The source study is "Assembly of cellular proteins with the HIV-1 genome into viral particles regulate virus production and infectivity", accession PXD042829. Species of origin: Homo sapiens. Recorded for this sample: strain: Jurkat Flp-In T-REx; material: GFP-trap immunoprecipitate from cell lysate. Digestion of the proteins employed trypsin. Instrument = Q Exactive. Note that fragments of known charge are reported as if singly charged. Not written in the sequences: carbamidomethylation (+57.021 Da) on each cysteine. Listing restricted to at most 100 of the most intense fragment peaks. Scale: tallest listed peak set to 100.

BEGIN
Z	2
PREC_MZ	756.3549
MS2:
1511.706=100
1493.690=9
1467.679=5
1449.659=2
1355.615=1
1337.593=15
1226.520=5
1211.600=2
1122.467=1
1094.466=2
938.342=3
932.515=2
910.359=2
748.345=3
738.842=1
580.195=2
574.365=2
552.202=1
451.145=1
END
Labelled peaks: p at 1511.706, b13 at 1337.593, b9 at 938.342, y10 at 1211.600, a11 at 1094.466, y8 at 932.515, b6 at 580.195, y5 at 574.365, a6 at 552.202, b11 at 1122.467
Top hit: GGGEQETQELASKR plus a sodium ion in place of a proton (+21.982 Da), site not determined, probability 0.40
Precursor neutral mass: 1510.695 Da